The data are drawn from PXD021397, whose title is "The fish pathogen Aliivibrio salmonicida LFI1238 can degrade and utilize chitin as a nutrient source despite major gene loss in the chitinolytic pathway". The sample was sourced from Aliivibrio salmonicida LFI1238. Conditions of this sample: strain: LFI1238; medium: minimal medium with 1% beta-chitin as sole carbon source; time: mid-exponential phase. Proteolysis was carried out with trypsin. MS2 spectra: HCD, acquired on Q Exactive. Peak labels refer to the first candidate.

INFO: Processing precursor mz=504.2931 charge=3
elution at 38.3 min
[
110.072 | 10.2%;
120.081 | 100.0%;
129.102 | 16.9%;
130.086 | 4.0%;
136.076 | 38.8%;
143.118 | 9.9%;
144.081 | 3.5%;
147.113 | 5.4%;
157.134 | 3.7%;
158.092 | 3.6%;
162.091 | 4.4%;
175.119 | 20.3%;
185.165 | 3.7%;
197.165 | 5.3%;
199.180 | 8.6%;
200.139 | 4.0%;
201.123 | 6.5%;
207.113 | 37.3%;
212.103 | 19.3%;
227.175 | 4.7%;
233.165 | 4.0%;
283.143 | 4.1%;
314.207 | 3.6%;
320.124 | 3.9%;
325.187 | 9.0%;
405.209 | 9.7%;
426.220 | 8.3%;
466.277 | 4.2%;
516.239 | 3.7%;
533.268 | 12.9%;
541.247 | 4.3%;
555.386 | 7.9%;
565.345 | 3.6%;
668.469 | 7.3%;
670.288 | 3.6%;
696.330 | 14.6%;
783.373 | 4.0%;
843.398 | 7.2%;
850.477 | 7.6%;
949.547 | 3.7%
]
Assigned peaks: imm F 120.08, imm Y 136.08, y1-NH3 158.09, y1 175.12, internal LI-CO 199.18, internal LS 201.12, internal LI 227.18, internal LSL 314.21, y3 405.21, y4-NH3 516.24, y4 533.27, b5 555.39, b6 668.47, y5 696.33, y6 843.40
Putative peptide: KLSLILFYQTER (confident, 99%)
Mods: none
Calculated monoisotopic mass: 1509.8555 Da
Mass error: +1.3 ppm
Share of listed intensity explained: 57%
Bonds covered: 6 of 11
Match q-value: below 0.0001
Protein match: Type II secretion system protein Z (tadZ, B6EQZ5)
Position in protein: 17-28
Precursor neutral mass: 1509.857 Da
Order taken from the database: K1-I5, T10-E11